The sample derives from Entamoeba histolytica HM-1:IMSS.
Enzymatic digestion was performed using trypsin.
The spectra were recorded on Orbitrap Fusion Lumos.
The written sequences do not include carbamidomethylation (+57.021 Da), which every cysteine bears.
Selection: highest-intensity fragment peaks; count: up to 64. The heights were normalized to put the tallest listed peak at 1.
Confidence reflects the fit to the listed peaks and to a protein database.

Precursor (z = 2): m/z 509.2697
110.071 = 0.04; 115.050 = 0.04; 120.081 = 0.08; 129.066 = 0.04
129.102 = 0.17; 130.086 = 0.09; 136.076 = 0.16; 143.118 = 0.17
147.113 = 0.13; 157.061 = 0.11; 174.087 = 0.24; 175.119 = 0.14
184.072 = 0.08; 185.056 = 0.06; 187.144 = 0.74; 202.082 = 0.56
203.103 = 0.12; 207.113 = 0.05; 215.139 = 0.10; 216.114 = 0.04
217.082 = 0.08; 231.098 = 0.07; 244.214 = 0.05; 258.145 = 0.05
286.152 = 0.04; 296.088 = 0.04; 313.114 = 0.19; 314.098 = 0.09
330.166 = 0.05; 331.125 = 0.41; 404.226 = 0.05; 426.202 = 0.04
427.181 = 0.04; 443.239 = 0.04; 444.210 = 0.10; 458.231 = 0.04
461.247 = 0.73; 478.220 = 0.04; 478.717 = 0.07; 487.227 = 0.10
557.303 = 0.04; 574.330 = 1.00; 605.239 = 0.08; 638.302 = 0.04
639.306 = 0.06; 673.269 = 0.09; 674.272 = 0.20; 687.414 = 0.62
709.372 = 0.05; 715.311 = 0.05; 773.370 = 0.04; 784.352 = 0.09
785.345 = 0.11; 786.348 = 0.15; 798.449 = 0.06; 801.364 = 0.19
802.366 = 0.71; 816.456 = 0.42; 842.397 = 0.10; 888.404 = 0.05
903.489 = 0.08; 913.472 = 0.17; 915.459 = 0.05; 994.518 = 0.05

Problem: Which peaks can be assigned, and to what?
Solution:
175.119 y1
404.226 y3
461.247 y4
574.330 y5
687.414 y6
816.456 y7
903.489 y8
202.082 b2
331.125 b3
444.210 b4
286.152 y2-NH3
443.239 y4-H2O
798.449 y7-H2O
184.072 b2-H2O
185.056 b2-NH3
313.114 b3-H2O
314.098 b3-NH3
426.202 b4-H2O
427.181 b4-NH3
174.087 a2
217.082 int SE
330.166 int SEI

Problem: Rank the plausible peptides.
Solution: NSEIIGTQR (prob. 99%)

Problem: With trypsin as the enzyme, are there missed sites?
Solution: None present.